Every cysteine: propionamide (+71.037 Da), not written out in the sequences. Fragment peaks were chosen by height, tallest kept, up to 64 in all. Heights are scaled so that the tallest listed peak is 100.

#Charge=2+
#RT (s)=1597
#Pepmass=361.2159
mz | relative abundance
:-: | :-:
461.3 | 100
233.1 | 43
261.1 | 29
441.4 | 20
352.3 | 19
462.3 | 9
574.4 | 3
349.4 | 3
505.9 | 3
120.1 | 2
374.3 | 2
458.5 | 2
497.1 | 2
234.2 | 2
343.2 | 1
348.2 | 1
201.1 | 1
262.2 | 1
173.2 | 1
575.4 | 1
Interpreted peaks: 374.3: y4+, 461.3: y5+, 574.4: y6+, 261.1: b2+, 233.1: a2+, 352.3: precursor-H2O++, 462.3: y5+ 13C
Shortlist: {"FISGLGK": "99%"}
Elemental formula: C34H56N8O9
Calculated monoisotopic mass: 720.4170 Da
Precursor error: +0.3 ppm
Backbone bonds with an ion: 3 of 6
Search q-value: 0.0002
Precursor neutral mass: 720.417 Da

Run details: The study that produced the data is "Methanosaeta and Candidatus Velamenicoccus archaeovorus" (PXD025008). Sample details: run type: fraction series; organism: Methanosaeta and Candidatus Velamenicoccus archaeovorus (enrichment culture); material: cells; medium: methanogenic medium with limonene as carbon source; extract: 10 000 S pellet (10kS cells); fraction: gel slice 02. Digestion: trypsin. These are CID spectra acquired on LTQ Orbitrap Velos. Fragments were measured at unit resolution, so match them within 0.5 m/z.